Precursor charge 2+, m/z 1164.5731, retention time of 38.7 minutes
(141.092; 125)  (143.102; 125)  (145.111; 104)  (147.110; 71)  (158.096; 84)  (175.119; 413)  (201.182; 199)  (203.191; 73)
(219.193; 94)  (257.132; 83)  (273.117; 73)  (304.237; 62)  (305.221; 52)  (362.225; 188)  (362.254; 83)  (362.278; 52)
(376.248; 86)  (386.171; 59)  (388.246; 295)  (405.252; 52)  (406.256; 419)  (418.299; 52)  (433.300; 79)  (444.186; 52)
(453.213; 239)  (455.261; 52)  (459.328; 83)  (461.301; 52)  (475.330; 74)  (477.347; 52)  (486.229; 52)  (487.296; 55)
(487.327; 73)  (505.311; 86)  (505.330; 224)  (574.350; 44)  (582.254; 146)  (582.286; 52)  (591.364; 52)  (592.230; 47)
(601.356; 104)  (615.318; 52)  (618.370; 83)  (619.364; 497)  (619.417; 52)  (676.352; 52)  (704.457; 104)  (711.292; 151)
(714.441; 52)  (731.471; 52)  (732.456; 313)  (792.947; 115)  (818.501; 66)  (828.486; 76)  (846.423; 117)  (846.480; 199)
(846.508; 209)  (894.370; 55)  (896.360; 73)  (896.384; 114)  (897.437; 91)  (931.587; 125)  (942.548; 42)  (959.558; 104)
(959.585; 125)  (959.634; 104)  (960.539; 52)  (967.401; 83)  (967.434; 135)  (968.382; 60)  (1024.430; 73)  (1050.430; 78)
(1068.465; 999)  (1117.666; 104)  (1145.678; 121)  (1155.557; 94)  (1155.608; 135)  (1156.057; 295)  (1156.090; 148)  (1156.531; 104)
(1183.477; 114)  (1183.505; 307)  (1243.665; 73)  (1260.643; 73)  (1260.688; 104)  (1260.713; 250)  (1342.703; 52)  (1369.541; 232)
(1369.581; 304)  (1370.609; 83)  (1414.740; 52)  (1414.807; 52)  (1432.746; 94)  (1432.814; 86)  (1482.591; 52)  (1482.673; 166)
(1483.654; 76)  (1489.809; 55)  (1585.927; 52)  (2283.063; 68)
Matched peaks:
175.119	y_1+
453.213	y_3+
582.254	y_4+
711.292	y_5+
896.384	y_7+
967.401	y_8+
1068.465	y_9+
1183.477	y_10+
1369.581	y_11+
1482.673	y_12+
406.256	b_1+
505.330	b_2+
619.364	b_3+
732.456	b_4+
846.508	b_5+
959.585	b_6+
1145.678	b_7+
1260.688	b_8+
1432.746	b_10+
1489.809	b_11+
273.117	y_2-NH3+
1050.430	y_9-H2O+
487.327	b_2-H2O+
601.356	b_3-H2O+
714.441	b_4-H2O+
828.486	b_5-H2O+
942.548	b_6-NH3+
1243.665	b_8-NH3+
1414.740	b_10-H2O+
704.457	a_4+
818.501	a_5+
931.587	a_6+
1117.666	a_7+
1155.557	prec-H2O++
1156.057	prec-NH3++
386.171	int. AGQE
455.261	int. NLNL
Best candidate: [+304.2054]-TVNLNLWDTAGQEEYDR (confidence 0.99)
PTMs: an iTRAQ 8-plex tag on the N-terminus
Theoretical neutral mass: 2327.1337 Da
Error: -0.9 ppm
Share of listed intensity explained: 52%
Backbone bonds with an ion: 15 of 16
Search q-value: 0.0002
Source protein: Rho-related GTP-binding protein RhoG (Rhog, P84096)
Location: 50-66
Taxon: Mus musculus
Precursor neutral mass: 2327.132 Da

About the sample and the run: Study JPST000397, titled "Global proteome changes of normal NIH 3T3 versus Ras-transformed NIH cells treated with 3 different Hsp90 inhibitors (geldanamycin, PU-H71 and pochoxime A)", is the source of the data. The biological source of the sample is Mus musculus. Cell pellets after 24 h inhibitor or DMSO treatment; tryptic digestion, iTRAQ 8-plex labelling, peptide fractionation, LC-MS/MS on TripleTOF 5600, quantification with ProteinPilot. enzyme=trypsin. The mass spectrometer used for acquisition was TripleTOF 5600.